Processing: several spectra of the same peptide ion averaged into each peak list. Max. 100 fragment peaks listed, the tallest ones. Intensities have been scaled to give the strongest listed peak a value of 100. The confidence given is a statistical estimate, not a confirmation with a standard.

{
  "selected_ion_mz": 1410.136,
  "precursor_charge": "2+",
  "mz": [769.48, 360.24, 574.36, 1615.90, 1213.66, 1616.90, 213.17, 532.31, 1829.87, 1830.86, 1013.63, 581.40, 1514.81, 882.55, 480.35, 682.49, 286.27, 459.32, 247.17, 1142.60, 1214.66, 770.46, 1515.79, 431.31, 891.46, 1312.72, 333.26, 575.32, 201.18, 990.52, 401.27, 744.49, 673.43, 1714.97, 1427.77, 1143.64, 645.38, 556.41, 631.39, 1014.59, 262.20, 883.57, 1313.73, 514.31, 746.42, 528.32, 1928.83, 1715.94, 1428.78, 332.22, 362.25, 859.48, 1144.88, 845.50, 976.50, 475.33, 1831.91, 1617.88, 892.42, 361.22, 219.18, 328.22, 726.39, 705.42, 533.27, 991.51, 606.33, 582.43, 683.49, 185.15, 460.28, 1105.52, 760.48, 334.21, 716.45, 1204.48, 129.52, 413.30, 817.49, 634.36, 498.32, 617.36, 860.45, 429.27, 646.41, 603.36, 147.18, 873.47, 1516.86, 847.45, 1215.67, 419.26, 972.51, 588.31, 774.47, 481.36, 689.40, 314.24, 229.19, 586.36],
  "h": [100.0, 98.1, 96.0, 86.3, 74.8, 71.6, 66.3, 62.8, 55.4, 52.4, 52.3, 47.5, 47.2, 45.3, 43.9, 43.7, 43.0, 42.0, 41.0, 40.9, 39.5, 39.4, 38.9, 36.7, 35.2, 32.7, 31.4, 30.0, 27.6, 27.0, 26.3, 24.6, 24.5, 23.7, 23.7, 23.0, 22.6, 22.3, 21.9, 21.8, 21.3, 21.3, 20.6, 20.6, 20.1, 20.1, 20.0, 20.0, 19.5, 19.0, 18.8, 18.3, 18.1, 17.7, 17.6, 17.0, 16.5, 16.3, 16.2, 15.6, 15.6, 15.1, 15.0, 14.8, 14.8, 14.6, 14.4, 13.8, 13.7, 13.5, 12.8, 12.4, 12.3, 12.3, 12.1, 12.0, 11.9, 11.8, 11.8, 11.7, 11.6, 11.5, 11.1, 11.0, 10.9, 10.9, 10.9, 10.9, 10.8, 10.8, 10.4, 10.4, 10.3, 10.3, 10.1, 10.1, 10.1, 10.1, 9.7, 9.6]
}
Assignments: 147.18 is y1 | 219.18 is a2 | 229.19 is b2-H2O | 247.17 is b2 | 262.20 is y2 | 332.22 is a3 | 333.26 is y3 | 360.24 is b3 | 361.22 is b3 13C | 480.35 is y4 | 481.36 is y4 13C | 514.31 is b5-H2O | 532.31 is b5 | 533.27 is b5 13C | 581.40 is y5 | 582.43 is y5 13C | 682.49 is y6 | 683.49 is y6 13C | 716.45 is a7 | 726.39 is b7-H2O | 744.49 is b7 | 769.48 is y7 | 770.46 is y7 13C | 873.47 is b8-H2O | 882.55 is y8 | 883.57 is y8 13C | 891.46 is b8 | 892.42 is b8 13C | 972.51 is b9-H2O | 990.52 is b9 | 991.51 is b9 13C | 1013.63 is y9 | 1014.59 is y9 13C | 1105.52 is b10 | 1142.60 is y10 | 1143.64 is y10 13C | 1204.48 is b11 | 1213.66 is y11 | 1214.66 is y11 13C | 1312.72 is y12 | 1313.73 is y12 13C | 1427.77 is y13 | 1428.78 is y13 13C | 1514.81 is y14 | 1515.79 is y14 13C | 1615.90 is y15 | 1616.90 is y15 13C | 1714.97 is y16 | 1715.94 is y16 13C | 1829.87 is y17 | 1830.86 is y17 13C
Peptide call: MDLGDPDFVDVTSDVAEMLSTTFADK
Posterior probability: 0.99
Modified residues: none
Monoisotopic mass: 2818.2565 Da
Explained intensity: 64%
Residues whose order the peaks leave open: M1-D2, G4-D5, P6-D7

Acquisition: The sample material stems from Zea mays. Which fragmentation method? HCD. Fragments were measured at unit resolution, so match them within 0.5 m/z.